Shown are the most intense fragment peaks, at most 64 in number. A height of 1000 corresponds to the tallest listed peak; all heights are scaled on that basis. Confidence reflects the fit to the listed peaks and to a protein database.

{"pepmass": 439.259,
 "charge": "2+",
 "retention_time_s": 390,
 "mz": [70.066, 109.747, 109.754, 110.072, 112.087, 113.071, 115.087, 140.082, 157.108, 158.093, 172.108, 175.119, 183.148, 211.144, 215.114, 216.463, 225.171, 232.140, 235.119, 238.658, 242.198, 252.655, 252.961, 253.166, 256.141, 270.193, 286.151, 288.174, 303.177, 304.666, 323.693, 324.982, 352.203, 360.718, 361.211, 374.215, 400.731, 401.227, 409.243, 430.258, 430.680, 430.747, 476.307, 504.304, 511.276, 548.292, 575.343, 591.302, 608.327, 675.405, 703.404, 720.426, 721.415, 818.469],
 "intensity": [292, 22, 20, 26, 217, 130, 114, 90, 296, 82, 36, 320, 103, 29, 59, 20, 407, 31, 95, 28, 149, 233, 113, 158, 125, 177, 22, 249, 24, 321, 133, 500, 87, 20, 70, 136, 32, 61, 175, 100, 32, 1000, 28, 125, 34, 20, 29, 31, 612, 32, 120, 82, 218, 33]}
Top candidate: RLPHAAGR
Probability correct: 0.99
Backbone bonds with an ion: 7 of 7 | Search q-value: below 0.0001 | Protein match: Phosphoglycerate kinase (pgk, Q0RH06) | Location: 172-179 | Observed mass: 876.503 Da | Order not fixed by the main ion series: none
What each peak is:
70.066	immonium P
110.072	immonium H
112.087	immonium R-NH3
157.108	y1-H2O
158.093	y1-NH3
175.119	y1
183.148	internal LP-CO
211.144	internal LP
215.114	y2-NH3
232.140	y2
235.119	internal PH
242.198	a2
252.655	b4^2
253.166	b2-NH3
256.141	y5^2
270.193	b2
286.151	y3-NH3
288.174	b5^2
303.177	y3
304.666	y6^2
323.693	b6^2
352.203	b7^2
361.211	y7^2
374.215	y4
430.258	parent-H2O^2
430.747	parent-NH3^2
476.307	a4
504.304	b4
511.276	y5
575.343	b5
591.302	y6-NH3
608.327	y6
675.405	a7
703.404	b7
721.415	y7

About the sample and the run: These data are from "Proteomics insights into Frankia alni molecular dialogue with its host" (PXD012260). Species: Frankia alni ACN14a. Conditions of this sample: strain: ACN14a. The enzyme used for digestion was trypsin. Recorded on Q Exactive.